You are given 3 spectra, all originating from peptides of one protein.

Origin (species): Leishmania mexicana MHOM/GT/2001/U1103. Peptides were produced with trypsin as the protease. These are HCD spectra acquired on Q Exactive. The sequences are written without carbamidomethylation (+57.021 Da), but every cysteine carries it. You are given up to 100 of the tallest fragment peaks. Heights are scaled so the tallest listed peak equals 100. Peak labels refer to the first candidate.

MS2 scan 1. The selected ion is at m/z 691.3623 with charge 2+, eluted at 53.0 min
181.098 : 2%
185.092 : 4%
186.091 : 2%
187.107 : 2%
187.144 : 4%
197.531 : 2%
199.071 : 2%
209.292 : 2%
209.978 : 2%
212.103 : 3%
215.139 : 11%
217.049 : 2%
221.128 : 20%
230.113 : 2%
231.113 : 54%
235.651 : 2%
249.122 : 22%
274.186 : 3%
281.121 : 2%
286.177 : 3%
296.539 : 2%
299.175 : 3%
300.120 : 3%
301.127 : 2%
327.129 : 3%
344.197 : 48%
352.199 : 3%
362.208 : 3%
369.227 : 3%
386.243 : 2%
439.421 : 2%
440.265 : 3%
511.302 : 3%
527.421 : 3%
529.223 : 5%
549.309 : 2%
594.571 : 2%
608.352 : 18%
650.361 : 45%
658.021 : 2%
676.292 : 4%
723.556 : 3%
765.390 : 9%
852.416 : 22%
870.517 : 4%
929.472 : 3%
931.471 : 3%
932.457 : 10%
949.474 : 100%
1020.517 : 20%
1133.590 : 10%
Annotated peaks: 274.19 -> y2, 549.31 -> y4, 650.36 -> y5, 765.39 -> y6, 852.42 -> y7, 949.47 -> y8, 1020.52 -> y9, 1133.59 -> y10, 249.12 -> b2, 362.21 -> b3, 931.47 -> y8-18, 932.46 -> y8-17, 231.11 -> b2-18, 344.20 -> b3-18, 221.13 -> a2, 185.09 -> int. PS, 187.14 -> int. TL-28, 212.10 -> int. TQ-18, 215.14 -> int. TL, 230.11 -> int. TQ, 286.18 -> int. TLA, 300.12 -> int. PSD, 529.22 -> int. PSDTQ, 676.29 -> int. PSDTQF
Leading candidate: FTLAPSDTQFVR
Reliability: 99%

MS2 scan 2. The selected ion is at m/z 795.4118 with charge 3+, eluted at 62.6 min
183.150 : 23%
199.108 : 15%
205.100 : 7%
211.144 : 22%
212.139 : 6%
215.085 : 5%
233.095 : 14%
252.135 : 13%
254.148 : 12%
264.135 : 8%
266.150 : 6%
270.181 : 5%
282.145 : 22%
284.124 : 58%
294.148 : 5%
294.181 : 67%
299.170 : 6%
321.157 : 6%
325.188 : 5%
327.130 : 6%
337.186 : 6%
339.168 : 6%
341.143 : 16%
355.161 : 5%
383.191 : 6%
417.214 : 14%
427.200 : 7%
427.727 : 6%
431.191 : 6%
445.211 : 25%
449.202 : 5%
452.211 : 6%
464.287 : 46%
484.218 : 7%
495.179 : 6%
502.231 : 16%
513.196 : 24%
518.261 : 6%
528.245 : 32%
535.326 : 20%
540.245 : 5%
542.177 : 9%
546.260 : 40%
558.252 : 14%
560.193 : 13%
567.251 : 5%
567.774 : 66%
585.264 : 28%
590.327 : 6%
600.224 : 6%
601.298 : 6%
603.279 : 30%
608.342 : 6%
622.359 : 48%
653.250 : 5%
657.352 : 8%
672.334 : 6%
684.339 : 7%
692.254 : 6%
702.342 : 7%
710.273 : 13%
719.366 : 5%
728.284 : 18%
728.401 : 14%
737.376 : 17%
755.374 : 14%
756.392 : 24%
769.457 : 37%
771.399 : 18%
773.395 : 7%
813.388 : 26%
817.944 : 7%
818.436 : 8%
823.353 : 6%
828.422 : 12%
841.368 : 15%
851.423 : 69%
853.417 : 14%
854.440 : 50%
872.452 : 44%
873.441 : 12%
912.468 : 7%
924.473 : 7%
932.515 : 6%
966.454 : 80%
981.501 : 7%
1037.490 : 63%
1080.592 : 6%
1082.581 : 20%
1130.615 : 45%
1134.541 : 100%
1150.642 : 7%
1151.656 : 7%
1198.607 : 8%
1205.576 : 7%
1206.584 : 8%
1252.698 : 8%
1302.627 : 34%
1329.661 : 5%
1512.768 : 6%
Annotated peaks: 294.18 -> y2, 464.29 -> y4, 535.33 -> y5, 622.36 -> y6, 737.38 -> y7, 851.42 -> y9, 966.45 -> y10, 1037.49 -> y11, 1134.54 -> y12, 567.77 -> y12^2+, 1205.58 -> y13, 1302.63 -> y14, 1512.77 -> y16, 270.18 -> b3, 608.34 -> b7, 771.40 -> b8, 872.45 -> b9, 1082.58 -> b11, 719.37 -> y7-18, 417.21 -> y9-18^2+, 590.33 -> b7-18, 854.44 -> b9-18, 183.15 -> int. PL-28, 199.11 -> int. TP, 211.14 -> int. PL, 252.14 -> int. GPP, 254.15 -> int. VGP, 264.14 -> int. PPS-18, 266.15 -> int. PAP, 282.15 -> int. PPS, 284.12 -> int. PAD, 325.19 -> int. AVGP, 337.19 -> int. PAPA, 339.17 -> int. GPPS, 341.14 -> int. PADG, 355.16 -> int. APAD, 445.21 -> int. PPSY, 449.20 -> int. PSYT, 452.21 -> int. PAPAD, 513.20 -> int. PADGGD, 1206.58 -> y13 isotope
Leading candidate: VAVGPPSYTPLPAPADGGDSAGIFK
Reliability: 99%

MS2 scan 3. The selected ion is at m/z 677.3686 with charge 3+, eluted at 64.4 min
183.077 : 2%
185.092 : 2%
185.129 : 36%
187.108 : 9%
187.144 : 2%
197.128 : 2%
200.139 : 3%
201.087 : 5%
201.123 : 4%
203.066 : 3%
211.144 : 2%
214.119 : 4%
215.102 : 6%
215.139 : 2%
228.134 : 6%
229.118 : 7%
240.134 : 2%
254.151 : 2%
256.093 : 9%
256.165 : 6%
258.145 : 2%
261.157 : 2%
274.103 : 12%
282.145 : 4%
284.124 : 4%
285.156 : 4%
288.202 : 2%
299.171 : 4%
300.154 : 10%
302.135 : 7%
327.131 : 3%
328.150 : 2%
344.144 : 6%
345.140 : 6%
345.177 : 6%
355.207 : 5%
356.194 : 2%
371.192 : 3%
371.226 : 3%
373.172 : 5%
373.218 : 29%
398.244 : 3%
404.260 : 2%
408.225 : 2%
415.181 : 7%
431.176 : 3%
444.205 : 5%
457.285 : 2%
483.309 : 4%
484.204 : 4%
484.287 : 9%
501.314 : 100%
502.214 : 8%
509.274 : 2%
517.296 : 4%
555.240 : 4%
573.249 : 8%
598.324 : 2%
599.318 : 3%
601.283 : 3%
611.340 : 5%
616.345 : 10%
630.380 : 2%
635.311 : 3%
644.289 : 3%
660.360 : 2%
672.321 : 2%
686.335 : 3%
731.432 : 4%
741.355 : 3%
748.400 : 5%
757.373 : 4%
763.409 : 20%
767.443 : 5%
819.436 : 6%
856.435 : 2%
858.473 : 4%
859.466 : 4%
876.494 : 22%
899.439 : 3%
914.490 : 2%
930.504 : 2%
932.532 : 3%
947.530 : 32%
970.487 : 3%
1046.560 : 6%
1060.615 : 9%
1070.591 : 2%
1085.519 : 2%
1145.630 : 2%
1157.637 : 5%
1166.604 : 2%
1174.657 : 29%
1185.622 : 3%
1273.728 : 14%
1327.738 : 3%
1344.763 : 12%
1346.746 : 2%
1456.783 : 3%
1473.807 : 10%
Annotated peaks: 404.26 -> y3, 501.31 -> y4, 616.35 -> y5, 763.41 -> y6, 876.49 -> y7, 947.53 -> y8, 1060.62 -> y9, 1174.66 -> y10, 1273.73 -> y11, 1344.76 -> y12, 1473.81 -> y13, 185.13 -> b2, 256.17 -> b3, 686.34 -> b7, 757.37 -> b8, 856.44 -> b9, 970.49 -> b10, 483.31 -> y4-18, 484.29 -> y4-17, 599.32 -> y5-17, 859.47 -> y7-17, 930.50 -> y8-17, 1157.64 -> y10-17, 1327.74 -> y12-17, 1456.78 -> y13-17, 914.49 -> y17-18^2+, 183.08 -> int. EA-18, 187.11 -> int. DV-28, 200.14 -> int. NL-28, 201.09 -> int. EA, 201.12 -> int. VE-28, 203.07 -> int. SD, 214.12 -> int. VN, 215.10 -> int. DV, 228.13 -> int. NL, 229.12 -> int. VE, 256.09 -> int. ASD-18, 274.10 -> int. ASD, 282.15 -> int. VEA-18, 284.12 -> int. SDV-18, 285.16 -> int. AVN, 299.17 -> int. NLA, 300.15 -> int. VEA, 302.14 -> int. SDV, 344.14 -> int. DVE, 345.14 -> int. AASD, 355.21 -> int. PTR, 373.17 -> int. ASDV, 415.18 -> int. DVEA, 431.18 -> int. SDVE
Leading candidate: IAASDVEAVNLALFDPTRK
Reliability: 99%

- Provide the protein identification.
  NPHP4 Ig-like domain-containing protein (LMXM_25_2000, E9AXT2).

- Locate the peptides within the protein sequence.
  IAASDVEAVNLALFDPTRK (62-80), VAVGPPSYTPLPAPADGGDSAGIFK (463-487), FTLAPSDTQFVR (1266-1277).

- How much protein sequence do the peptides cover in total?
  covered=56; length=1327 residues; coverage=4%